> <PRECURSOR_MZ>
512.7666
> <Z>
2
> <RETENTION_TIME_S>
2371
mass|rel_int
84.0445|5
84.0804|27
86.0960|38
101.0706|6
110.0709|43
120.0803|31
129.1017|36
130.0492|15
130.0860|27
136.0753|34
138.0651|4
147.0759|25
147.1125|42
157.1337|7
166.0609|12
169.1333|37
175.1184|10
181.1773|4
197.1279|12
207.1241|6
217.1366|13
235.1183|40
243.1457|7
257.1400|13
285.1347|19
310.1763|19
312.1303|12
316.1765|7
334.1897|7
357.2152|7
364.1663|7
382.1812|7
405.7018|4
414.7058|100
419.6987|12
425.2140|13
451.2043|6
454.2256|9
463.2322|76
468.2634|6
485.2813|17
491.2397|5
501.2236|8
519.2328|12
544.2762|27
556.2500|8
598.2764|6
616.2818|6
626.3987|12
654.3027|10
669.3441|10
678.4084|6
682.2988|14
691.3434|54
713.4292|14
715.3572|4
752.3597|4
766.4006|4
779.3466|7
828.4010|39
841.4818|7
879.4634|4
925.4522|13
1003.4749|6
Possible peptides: {"VPHFSFYK": "high"}
Mods: none
Formula: C52H69N11O11
Calculated monoisotopic mass: 1023.5178 Da
Mass error: +0.8 ppm
Explained intensity: 68%
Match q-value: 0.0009
Measured neutral mass: 1023.519 Da
Residues the ladder does not order: S5-F6
Identified fragments: y1 147.11, y2 310.18, y4 544.28, y5 691.34, y6 828.40, y6^2+ 414.71, y7 925.45, y7^2+ 463.23, b2 197.13, b3 334.19, b6 715.36, y1-H2O 129.10, y1-NH3 130.09, y6-H2O^2+ 405.70, y7-H2O^2+ 454.23, b3-H2O 316.18, a2 169.13, PH-CO internal 207.12, PH internal 235.12, HF-CO internal 257.14, HF internal 285.13, HFSF internal 519.23, PHFSFY internal 779.35, imm K-NH3 84.08, imm H 110.07, imm F 120.08, imm Y 136.08

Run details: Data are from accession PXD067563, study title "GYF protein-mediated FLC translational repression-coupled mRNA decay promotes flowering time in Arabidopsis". Species: Arabidopsis thaliana. enzyme=trypsin. The spectra come from Orbitrap Eclipse, and fragmentation was by HCD.